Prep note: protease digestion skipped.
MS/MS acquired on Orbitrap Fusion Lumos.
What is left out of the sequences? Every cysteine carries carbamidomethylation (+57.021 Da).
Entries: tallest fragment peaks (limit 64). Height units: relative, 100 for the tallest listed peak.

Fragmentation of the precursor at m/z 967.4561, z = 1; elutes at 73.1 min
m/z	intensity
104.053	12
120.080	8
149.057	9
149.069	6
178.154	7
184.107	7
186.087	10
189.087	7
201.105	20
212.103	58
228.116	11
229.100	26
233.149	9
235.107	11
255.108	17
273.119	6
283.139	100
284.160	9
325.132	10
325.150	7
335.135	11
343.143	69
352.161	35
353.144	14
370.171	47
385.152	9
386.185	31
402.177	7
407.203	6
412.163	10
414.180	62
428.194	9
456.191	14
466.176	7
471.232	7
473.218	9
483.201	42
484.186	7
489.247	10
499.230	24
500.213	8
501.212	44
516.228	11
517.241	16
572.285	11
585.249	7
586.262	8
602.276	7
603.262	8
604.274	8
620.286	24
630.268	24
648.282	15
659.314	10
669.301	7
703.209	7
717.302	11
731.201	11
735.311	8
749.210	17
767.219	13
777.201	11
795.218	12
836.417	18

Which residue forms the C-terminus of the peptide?
Leucine or isoleucine, i.e. L/I.

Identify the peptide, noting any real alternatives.
1) MPNASFSTL	0.99

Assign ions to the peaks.
M immonium 104.05
F immonium 120.08
a(2) 201.11
b(2) 229.10
y(2) 233.15
int. NAS-H2O 255.11
int. NAS 273.12
int. PNA 283.14
b(3) 343.14
int. PNAS 370.17
a(4) 386.19
b(4) 414.18
a(5) 473.22
b(5)-H2O 483.20
b(5)-NH3 484.19
b(5) 501.21
int. PNASF 517.24
int. PNASFS 604.27
a(6) 620.29
b(6)-H2O 630.27
b(6) 648.28
b(7)-H2O 717.30
b(7) 735.31
y(8) 836.42

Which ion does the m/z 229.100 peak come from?
That peak, m/z 229.100, is b(2): the first 2 residues (MP), charge 1+.

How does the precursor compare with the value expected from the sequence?
By calculation the m/z is 967.4553, which means an error of +0.8 ppm.